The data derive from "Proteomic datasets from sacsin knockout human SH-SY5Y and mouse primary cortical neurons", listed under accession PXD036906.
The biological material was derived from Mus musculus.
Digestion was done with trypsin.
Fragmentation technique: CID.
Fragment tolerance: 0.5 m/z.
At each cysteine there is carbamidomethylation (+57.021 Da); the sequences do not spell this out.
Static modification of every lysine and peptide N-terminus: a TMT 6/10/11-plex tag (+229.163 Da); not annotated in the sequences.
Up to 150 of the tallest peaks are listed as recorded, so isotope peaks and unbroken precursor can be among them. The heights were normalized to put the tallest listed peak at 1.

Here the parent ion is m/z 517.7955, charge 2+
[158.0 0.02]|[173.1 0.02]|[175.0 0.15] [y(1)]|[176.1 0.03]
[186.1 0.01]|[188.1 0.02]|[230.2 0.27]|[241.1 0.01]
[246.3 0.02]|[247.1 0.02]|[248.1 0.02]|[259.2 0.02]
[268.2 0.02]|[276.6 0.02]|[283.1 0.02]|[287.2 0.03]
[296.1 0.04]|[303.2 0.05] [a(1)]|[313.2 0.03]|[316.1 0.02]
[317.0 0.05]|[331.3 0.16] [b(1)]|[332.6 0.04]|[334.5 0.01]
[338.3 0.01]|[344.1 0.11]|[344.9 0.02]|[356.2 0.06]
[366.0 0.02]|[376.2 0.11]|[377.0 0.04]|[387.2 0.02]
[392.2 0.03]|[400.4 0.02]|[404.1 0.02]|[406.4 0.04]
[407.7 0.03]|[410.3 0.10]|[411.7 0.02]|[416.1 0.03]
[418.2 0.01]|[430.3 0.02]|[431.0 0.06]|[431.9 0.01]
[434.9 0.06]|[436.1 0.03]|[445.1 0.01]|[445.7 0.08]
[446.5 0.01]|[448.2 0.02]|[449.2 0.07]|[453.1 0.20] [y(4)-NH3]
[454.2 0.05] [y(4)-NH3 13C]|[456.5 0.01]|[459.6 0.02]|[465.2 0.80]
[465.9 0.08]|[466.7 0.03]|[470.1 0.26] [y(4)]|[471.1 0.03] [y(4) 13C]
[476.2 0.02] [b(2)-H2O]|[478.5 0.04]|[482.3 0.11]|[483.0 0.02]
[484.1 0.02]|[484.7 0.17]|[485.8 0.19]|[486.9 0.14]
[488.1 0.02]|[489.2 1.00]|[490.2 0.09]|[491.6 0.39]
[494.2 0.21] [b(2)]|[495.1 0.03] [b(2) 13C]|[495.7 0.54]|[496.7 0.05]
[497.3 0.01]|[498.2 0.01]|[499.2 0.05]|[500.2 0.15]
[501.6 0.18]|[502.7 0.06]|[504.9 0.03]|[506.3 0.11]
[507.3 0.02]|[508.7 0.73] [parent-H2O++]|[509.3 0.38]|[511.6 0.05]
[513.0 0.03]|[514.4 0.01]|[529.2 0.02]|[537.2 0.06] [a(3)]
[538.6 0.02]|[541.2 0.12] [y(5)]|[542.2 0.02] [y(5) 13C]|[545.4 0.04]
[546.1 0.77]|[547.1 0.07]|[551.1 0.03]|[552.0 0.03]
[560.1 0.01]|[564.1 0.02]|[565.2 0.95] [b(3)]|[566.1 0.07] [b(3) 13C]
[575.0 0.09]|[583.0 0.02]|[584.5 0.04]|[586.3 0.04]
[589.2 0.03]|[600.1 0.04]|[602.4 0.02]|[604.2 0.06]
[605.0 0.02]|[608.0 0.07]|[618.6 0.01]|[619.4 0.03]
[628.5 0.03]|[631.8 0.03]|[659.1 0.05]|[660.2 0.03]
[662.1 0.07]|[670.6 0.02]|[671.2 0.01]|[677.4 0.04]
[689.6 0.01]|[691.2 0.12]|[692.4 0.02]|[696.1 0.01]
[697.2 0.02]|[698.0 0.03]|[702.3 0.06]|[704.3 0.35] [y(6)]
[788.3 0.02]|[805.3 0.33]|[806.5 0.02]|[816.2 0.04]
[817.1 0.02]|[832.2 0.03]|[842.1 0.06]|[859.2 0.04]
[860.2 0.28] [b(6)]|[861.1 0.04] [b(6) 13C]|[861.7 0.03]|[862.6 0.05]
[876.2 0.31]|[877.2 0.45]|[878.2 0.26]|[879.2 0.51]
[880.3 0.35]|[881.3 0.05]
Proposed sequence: TYAPPTR (confidence 0.85)
Calculated mass: 1033.5759 Da
Error: +0.5 ppm
Share of listed intensity explained: 25%
Taxon: Mus musculus
Measured neutral mass: 1033.576 Da